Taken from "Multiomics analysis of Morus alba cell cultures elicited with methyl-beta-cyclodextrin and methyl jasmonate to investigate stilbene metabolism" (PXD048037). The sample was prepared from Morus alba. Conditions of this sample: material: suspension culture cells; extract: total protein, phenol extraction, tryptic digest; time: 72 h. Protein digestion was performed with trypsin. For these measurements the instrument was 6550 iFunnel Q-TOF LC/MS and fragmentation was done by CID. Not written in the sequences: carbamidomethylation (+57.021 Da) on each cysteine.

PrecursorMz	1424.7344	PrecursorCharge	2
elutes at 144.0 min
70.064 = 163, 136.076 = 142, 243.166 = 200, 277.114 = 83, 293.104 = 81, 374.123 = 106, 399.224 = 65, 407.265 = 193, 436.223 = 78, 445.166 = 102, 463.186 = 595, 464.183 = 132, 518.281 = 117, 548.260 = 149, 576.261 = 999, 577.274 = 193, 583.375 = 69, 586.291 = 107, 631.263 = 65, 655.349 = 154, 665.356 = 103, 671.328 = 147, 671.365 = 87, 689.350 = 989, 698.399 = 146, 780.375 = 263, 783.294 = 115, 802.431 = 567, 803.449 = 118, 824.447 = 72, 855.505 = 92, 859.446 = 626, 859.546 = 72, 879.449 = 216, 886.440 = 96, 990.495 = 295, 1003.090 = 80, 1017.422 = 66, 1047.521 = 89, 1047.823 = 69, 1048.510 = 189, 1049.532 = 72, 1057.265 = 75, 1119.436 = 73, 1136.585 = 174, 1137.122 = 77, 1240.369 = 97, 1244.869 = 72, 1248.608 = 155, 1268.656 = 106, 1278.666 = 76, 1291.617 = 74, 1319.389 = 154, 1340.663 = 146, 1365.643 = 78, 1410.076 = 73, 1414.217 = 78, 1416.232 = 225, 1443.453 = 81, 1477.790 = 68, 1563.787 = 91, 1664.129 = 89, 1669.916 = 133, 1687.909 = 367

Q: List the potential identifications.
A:
  [Acetyl]-AYEGILLGMGNPLLDISAVVDEEFLK	0.99

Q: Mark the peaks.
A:
| m/z | ion |
|---|---|
| 576.26 | b(5) |
| 689.35 | b(6) |
| 859.45 | b(8) |
| 463.19 | b(4) |
| 802.43 | b(7) |
| 1687.91 | y(15) |
| 990.50 | b(9) |
| 780.38 | y(6) |
| 1416.23 | parent-NH3^2 |
| 879.45 | y(7) |
| 243.17 | y(2)-NH3 |
| 407.27 | y(3) |
| 1136.59 | y(10) |
| 70.06 | immonium P |
| 671.33 | b(6)-H2O |
| 136.08 | immonium Y |
| 1669.92 | y(15)-H2O |
| 665.36 | y(5) |
| 445.17 | b(4)-H2O |
| 1047.52 | b(10) |
| 277.11 | b(2) |
| 1137.12 | y(21)^2 |
| 1049.53 | y(9) |
| 1477.79 | y(13) |